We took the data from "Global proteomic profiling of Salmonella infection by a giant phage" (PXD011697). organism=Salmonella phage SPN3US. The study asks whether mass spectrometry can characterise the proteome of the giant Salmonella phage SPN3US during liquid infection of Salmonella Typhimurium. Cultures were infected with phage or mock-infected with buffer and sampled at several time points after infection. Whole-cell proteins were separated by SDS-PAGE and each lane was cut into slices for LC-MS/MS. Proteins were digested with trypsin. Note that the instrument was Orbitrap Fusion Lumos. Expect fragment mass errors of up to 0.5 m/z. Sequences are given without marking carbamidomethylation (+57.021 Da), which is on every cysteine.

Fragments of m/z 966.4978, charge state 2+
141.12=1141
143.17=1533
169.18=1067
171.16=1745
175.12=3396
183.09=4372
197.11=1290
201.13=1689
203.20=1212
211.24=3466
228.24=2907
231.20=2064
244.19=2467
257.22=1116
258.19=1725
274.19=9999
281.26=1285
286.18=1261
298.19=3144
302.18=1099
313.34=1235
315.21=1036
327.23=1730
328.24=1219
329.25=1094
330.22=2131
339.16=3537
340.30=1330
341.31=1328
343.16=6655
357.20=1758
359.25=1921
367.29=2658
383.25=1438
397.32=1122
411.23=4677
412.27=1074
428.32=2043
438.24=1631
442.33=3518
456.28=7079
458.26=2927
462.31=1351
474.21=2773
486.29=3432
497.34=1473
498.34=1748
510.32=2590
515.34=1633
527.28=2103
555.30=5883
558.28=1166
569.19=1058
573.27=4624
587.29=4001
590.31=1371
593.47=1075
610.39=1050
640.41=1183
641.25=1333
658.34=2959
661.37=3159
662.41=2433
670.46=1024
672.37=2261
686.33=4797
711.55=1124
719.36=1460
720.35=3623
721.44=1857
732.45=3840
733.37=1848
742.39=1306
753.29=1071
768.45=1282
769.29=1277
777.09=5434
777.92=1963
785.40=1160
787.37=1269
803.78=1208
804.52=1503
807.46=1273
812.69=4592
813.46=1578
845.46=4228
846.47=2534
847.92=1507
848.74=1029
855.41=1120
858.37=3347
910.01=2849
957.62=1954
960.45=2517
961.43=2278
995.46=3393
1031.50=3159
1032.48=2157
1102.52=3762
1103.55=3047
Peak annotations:
175.12,y1 +R
274.19,y2 +V
486.29,y4 +PD
587.29,y5 +T
658.34,y6 +A
787.37,y7 +E
858.37,y8 +A
995.46,y9 +H
498.34,y9++
590.31,y11++ +AL
910.01,y17++
211.24,b2 +IP
411.23,b4 +AE
753.29,b7 +LND
573.27,b11++
807.46,b8-NH3
183.09,a2
383.25,a4
610.39,a6
957.62,p-H2O++
412.27,b4 isotope
Possible sequences: {"IPAELNDALHAEATPDVR": "99%"}
PTMs: none
Theoretical neutral mass: 1930.9749 Da
Observed mass: 1930.981 Da